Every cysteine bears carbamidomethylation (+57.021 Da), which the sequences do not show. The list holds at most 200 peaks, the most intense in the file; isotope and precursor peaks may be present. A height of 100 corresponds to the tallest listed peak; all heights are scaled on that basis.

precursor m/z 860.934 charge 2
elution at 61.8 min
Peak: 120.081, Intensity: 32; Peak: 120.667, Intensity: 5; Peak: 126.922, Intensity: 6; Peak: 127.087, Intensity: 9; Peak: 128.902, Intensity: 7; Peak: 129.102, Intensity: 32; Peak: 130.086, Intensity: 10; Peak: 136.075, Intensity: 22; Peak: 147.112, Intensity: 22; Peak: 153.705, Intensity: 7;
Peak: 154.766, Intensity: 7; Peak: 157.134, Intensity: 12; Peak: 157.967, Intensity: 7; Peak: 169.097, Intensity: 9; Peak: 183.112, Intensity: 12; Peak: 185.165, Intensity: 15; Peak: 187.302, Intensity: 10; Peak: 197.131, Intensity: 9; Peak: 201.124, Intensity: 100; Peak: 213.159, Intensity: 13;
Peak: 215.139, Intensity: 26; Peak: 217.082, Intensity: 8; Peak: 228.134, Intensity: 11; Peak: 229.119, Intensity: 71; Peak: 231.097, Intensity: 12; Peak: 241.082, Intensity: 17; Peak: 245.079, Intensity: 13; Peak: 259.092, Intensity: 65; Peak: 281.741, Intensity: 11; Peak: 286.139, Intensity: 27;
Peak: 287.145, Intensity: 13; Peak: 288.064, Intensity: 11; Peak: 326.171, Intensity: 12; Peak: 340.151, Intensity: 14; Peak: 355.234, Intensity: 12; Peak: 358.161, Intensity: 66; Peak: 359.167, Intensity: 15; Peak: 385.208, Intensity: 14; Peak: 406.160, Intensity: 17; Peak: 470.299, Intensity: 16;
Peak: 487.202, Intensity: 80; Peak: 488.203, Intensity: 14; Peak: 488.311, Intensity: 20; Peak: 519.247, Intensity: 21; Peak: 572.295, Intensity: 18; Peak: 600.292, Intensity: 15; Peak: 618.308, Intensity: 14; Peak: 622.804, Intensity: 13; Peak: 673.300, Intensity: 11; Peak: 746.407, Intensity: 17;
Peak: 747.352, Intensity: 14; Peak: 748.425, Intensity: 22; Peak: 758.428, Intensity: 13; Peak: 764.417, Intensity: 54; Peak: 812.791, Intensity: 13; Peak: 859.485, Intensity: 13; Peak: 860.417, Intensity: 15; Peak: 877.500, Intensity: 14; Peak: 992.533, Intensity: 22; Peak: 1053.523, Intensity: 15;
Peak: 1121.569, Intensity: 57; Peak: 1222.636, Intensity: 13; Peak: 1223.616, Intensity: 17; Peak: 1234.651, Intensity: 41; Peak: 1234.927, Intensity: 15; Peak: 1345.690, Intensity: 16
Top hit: DLEEIEDLP(+15.99)YELVK
Probability correct: 0.75
Fragment assignments: y1-H2O = 129.102; y1-NH3 = 130.086; Imm-Y = 136.075; y1 = 147.112; int LV-CO = 185.165; a2 = 201.124; int LV = 213.159; b2 = 229.119; int EE-CO = 231.097; int EE-H2O = 241.082; int EE = 259.092; b3-H2O = 340.151; b3 = 358.161; b3 13C = 359.167; int P(+15.99)YE = 406.160; y4-H2O = 470.299; b4 = 487.202; b4 13C = 488.203; y4 = 488.311; int LP(+15.99)YE = 519.247; a5 = 572.295; b5 = 600.292; int P(+15.99)YELV = 618.308; y6-H2O = 746.407; y6 = 764.417; y7 = 877.500; y8 = 992.533; y9 = 1121.569; y10 = 1234.651; y11-H2O = 1345.690

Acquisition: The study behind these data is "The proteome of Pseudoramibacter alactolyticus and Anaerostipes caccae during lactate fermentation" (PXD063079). Organisms in this study: Anaerostipes caccae and Pseudoramibacter alactolyticus. Experimental condition: material: cells; time: mid-exponential phase. The protease used was trypsin. Measured on Q Exactive (HCD).